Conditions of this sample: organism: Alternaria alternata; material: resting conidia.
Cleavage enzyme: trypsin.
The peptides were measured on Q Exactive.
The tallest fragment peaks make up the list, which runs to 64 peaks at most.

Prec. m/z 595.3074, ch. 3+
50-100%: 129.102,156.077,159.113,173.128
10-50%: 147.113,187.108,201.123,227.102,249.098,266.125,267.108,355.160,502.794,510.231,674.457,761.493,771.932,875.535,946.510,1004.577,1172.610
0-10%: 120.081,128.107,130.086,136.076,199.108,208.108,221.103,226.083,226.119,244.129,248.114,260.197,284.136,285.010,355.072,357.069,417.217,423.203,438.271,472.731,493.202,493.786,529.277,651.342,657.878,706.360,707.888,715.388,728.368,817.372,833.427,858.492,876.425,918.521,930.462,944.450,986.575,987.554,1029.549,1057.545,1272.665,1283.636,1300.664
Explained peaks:
y1 156.077
y2 284.136
y4 510.231
y12 2+ 728.368
b2 201.123
y2-H2O 266.125
y2-NH3 267.108
y4-NH3 493.202
a2 173.128
PEQ internal 355.160
Possible identities:
1. TVQPVHDREVLPEQH (0.90)
PTMs: none | Molecular formula: C77H122N24O25 | Theoretical neutral mass: 1782.9013 Da | Precursor mass error: -0.5 ppm | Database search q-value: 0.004 | From protein: Allergen (AA0117_g257, A0A177DTM5) | Position in protein: 59-73 | Specificity: one end was not made by the enzyme | Stretches of unproven order: T1-V2, P4-L11, P12-E13